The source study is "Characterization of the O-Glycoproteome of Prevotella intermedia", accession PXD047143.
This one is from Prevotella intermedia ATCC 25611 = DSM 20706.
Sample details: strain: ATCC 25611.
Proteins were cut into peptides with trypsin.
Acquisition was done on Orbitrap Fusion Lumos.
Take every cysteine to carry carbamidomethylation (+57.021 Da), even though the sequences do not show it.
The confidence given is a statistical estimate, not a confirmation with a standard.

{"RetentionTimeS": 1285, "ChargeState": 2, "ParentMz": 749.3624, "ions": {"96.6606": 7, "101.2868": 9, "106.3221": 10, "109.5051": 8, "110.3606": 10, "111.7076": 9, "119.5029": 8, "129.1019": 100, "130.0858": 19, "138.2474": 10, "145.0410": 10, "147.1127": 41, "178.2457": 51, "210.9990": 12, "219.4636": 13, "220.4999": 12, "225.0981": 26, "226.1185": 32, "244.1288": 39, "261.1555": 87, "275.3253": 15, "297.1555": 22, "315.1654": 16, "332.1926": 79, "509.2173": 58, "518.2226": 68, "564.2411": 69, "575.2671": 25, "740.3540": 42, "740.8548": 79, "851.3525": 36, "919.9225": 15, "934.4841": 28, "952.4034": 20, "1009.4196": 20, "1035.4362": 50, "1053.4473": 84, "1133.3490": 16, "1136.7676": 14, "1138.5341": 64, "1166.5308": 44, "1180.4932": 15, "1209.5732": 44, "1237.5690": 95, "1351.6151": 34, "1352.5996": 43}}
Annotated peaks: 129.1019 = y1-H2O | 130.0858 = y1-NH3 | 147.1127 = y1 | 244.1288 = y2-NH3 | 261.1555 = y2 | 315.1654 = y3-NH3 | 332.1926 = y3 | 518.2226 = b9-H2O 2+ | 564.2411 = b4 | 740.3540 = p-H2O 2+ | 740.8548 = p-NH3 2+ | 851.3525 = b7 | 934.4841 = y9 | 952.4034 = b8 | 1035.4362 = b9-H2O | 1053.4473 = b9 | 1138.5341 = a10 | 1166.5308 = b10 | 1209.5732 = a11 | 1237.5690 = b11 | 1351.6151 = b12
Best hit: ERYDGTETTIANK
Conf.: high
Calculated monoisotopic mass: 1496.7107 Da | Matched intensity: 71% | Cleavages seen: 7 of 12 | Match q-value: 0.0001 | Residues whose order the peaks leave open: E1-D4, G5-E7